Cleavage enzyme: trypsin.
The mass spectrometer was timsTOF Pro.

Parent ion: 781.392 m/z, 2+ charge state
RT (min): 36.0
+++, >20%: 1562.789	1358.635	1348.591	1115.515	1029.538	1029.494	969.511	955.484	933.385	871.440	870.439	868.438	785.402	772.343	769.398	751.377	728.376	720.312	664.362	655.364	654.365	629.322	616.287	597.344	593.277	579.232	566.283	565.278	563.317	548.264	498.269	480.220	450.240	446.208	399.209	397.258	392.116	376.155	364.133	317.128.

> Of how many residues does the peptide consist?
Residue count: 14.

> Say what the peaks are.
int(AMN): 317.128
y3: 399.209
y4: 498.269
a5: 565.278
b5: 593.277
y5: 597.344
y6: 654.365
y7-H2O: 751.377
y7: 769.398
y8: 870.439
y9: 969.511

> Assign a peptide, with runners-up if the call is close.
LAMNYVTN[Deamidated]GVVSHR - high

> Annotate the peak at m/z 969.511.
m/z 969.511 is y9: the last 9 residues (VTNGVVSHR), charge 1+.

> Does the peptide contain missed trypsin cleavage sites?
No.